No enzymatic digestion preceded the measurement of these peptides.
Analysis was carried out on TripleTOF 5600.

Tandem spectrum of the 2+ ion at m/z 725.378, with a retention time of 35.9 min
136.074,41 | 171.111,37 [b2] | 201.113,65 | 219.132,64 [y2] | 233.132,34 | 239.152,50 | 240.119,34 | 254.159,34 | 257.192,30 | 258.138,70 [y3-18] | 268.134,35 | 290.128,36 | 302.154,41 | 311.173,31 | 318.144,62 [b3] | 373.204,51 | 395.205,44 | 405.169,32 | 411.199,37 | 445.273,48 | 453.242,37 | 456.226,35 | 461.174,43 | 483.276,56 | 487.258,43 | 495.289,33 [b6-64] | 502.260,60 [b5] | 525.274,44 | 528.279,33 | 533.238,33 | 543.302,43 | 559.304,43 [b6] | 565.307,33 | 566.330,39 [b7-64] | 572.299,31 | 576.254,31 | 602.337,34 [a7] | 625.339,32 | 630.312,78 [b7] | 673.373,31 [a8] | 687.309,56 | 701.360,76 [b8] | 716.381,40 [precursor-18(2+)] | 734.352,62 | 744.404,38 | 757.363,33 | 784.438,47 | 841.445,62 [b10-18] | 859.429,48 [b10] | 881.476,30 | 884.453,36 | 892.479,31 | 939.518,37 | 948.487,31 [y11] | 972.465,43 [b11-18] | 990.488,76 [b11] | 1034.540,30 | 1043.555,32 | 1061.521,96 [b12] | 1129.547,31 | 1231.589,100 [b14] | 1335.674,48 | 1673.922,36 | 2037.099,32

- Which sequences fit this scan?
  - LGM[Oxidation]LAGAATGMALGSL (99%)

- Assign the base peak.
  The ion at m/z 1231.589 is b14, corresponding to the first 14 residues (LGMLAGAATGMALG), charge 1+.

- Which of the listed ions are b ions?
  b2, b3, b5, b6, b7, b8, b10, b11, b12 and b14.